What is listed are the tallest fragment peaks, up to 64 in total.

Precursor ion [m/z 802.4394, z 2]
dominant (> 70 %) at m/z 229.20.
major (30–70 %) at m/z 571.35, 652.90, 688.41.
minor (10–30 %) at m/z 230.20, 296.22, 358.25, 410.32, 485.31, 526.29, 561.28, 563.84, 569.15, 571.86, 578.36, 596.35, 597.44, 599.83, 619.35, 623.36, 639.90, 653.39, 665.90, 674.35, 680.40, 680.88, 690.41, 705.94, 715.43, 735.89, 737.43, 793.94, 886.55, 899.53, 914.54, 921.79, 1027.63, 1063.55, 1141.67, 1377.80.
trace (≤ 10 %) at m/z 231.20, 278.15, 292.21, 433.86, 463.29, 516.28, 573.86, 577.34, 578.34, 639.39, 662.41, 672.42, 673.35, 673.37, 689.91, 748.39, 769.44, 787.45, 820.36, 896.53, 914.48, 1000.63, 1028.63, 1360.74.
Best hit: KIPAFDELINYAPL
Conf.: firm
PTMs: none; Formula: C77H118N16O21; Monoisotopic mass: 1602.8657 Da; Error: -0.9 ppm; Cleavages seen: 6 of 13; Organism: Saccharomyces cerevisiae; Observed mass: 1602.864 Da; Specificity: one end was not made by the enzyme; Order not fixed by the main ion series: K1-A4, F5-L8, P13-L14
Fragment matches:
mz,ion
229.20,y2
463.29,y4
577.34,y5
690.41,y6
410.32,b4
914.54,b8
1027.63,b9
1141.67,b10
571.35,b10 2+
652.90,b11 2+
688.41,b12 2+
673.35,y6-NH3
896.53,b8-H2O
886.55,a8
1028.63,b9 isotope

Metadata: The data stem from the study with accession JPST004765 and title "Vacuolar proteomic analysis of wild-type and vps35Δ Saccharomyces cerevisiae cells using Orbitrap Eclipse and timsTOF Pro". The sample comes from Saccharomyces cerevisiae. Digest: trypsin. Fragment tolerance: 0.5 m/z.